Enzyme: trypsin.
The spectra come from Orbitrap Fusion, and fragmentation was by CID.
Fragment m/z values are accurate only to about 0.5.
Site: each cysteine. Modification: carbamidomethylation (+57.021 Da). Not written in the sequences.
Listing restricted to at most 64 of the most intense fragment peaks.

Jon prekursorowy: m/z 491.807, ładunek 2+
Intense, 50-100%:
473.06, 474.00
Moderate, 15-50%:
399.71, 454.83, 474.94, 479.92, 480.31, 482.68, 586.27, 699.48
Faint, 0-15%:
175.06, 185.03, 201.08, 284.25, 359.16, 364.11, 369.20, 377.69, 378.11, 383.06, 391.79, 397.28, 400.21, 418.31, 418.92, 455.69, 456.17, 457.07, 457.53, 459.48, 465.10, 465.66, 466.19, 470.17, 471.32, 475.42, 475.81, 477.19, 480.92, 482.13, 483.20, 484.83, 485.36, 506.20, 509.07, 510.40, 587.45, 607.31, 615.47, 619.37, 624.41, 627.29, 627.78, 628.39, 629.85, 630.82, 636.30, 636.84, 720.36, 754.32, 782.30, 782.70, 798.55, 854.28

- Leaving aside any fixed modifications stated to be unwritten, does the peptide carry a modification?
  The answer is no.

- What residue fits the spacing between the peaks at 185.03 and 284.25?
  The gap comes to 99.22. The residue that fits is valine (V), residue mass 99.07.

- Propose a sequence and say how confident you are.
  {"LAVLLNPSR": 0.99}

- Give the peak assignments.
  175.06 → y1
185.03 → b2
284.25 → b3
359.16 → y3
397.28 → b4
399.71 → y7++
456.17 → y4-NH3
457.07 → y4-NH3 isotope
473.06 → y4
482.68 → parent-H2O++
510.40 → b5
586.27 → y5
587.45 → y5 isotope
607.31 → b6-NH3
624.41 → b6
699.48 → y6
798.55 → y7

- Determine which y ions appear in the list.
  y1, y3, y4, y5, y6 and y7.

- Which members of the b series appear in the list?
  b2, b3, b4, b5 and b6.

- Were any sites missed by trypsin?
  Missed cleavages: none.